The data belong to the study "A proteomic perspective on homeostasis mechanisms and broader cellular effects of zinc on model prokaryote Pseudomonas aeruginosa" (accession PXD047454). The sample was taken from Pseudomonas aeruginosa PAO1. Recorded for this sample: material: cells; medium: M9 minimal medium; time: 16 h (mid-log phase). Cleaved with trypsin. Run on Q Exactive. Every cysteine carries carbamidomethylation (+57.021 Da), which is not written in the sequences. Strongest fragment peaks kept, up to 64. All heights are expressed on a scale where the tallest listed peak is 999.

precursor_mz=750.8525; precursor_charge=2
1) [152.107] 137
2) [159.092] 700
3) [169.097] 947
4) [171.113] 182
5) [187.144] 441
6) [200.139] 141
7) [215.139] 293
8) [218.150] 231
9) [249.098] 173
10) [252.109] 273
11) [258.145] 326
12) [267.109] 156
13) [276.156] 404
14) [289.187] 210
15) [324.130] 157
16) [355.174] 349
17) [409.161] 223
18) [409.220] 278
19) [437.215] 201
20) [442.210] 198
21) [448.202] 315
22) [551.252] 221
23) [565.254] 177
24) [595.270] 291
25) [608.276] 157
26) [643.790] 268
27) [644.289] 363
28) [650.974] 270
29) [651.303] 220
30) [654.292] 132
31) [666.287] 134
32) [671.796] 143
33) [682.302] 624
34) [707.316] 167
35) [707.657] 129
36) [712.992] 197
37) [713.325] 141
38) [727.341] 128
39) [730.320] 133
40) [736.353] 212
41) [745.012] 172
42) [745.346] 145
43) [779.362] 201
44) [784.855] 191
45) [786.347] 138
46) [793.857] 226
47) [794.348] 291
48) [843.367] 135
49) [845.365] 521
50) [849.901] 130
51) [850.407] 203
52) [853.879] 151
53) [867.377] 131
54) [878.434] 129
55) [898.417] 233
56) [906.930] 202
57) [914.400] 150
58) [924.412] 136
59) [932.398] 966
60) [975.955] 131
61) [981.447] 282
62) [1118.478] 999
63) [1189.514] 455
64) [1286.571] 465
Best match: LTPAWSYSFGDEK
Confidence in the match: almost certain
PTMs: none
Formula: C70H97N15O22
Monoisotopic mass: 1499.6933 Da
Intensity explained: 52%
Bond coverage: 9 of 12
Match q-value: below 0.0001
Source protein: Quinoprotein ethanol dehydrogenase (exaA, Q9Z4J7)
Measured neutral mass: 1499.690 Da
Annotated peaks: 159.092 -> Imm-W, 169.097 -> internal-PA, 187.144 -> a2, 215.139 -> b2, 258.145 -> y2-H2O, 276.156 -> y2, 355.174 -> internal-PAW, 442.210 -> internal-PAWS, 448.202 -> y4, 595.270 -> y5, 643.790 -> y11(2+), 644.289 -> y11(2+) iso1, 682.302 -> y6, 845.365 -> y7, 932.398 -> y8, 1118.478 -> y9, 1189.514 -> y10, 1286.571 -> y11